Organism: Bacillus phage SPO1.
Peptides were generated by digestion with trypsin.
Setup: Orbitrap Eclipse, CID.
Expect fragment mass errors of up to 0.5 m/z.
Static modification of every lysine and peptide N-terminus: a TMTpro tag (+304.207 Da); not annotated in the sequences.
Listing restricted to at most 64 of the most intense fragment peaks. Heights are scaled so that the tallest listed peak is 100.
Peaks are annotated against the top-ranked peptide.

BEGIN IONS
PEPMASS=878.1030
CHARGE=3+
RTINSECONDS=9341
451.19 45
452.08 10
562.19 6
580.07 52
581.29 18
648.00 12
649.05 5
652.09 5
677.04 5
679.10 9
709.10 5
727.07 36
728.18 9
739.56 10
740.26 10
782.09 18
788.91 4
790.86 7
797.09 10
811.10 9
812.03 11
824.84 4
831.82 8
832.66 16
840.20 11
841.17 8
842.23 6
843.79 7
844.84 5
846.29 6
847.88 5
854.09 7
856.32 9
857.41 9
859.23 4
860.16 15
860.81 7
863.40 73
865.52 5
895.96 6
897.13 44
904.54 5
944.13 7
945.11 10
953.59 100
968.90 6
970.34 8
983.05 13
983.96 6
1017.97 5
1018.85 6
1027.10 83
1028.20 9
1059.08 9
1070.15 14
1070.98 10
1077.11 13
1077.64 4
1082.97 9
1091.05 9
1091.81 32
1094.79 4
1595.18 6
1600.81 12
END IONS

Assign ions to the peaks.
451.19 y1; 452.08 y1 iso1; 562.19 y2-18; 580.07 y2; 648.00 b3; 649.05 b3 iso1; 709.10 y3-18; 727.07 y3; 728.18 y3 iso1; 782.09 y10^2; 797.09 b11^2; 811.10 b4; 832.66 b12^2; 840.20 y4; 897.13 b13^2; 944.13 b14-18^2; 953.59 b14^2; 983.05 b6; 983.96 b6 iso1; 1027.10 b15^2; 1070.15 b7; 1070.98 b7 iso1; 1091.81 b16^2

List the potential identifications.
ETIYGDSPYDM[Oxidation]AELFEK (99%)

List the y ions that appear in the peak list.
y1, y2, y3, y4 and y10.